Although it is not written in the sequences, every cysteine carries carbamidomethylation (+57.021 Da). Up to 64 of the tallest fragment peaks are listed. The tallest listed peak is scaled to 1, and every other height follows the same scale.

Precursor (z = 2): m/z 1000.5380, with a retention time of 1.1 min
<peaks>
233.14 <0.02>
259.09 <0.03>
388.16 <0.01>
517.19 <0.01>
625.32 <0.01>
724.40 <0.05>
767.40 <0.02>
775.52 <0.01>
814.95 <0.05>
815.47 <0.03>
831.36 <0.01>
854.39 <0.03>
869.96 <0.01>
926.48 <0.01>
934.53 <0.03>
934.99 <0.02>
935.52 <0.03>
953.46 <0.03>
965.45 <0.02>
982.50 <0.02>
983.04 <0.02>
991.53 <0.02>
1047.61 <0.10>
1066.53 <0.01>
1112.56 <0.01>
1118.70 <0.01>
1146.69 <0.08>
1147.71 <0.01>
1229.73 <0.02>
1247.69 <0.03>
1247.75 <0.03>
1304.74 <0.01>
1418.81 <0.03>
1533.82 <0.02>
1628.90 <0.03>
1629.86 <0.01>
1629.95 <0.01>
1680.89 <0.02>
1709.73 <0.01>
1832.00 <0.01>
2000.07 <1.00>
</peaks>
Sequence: FYGILLGGILVMYEFHK (60%)
Precursor neutral mass: 1999.061 Da
Ions assigned:
y6+ 854.39
b9+ 934.53
y7+ 953.46
precursor-H2O++ 991.53
b10+ 1047.61
y8+ 1066.53
b11+ 1146.69
precursor+ 2000.07

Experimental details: Sample details: organism: Physcomitrella patens. Digestion enzyme: trypsin. The data come from TripleTOF 5600.